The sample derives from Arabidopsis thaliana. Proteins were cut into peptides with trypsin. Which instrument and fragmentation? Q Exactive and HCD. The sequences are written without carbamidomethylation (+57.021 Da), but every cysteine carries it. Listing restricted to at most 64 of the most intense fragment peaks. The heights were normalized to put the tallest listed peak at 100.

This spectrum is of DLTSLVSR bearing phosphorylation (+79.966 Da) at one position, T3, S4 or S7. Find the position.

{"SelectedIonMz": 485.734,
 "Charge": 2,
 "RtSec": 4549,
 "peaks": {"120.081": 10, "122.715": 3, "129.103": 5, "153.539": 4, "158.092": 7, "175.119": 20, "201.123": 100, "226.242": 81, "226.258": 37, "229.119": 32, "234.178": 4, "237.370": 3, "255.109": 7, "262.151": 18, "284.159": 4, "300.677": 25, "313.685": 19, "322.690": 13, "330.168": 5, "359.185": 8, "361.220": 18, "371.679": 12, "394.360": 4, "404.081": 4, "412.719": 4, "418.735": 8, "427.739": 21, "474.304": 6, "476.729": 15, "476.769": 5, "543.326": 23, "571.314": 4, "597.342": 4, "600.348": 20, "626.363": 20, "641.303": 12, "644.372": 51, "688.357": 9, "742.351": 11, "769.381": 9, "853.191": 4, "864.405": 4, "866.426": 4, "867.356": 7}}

b3 at 330.168 and y5 at 641.303: consistent with S4, not with T3. It is S4, and not S7, that fits y2 at 262.151, y3 at 361.220 and y4 at 474.304. DLTS(ph)LVSR, with S4 as the site.

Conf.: 0.99
Annotated peaks:
ion	m/z
y1-17	158.092
y1	175.119
a2	201.123
b2	229.119
y2	262.151
y6-98(2+)	322.690
b3	330.168
y3	361.220
y6(2+)	371.679
y4	474.304
parent-18(2+)	476.729
y5-98	543.326
y5	641.303
y6-98	644.372
y6	742.351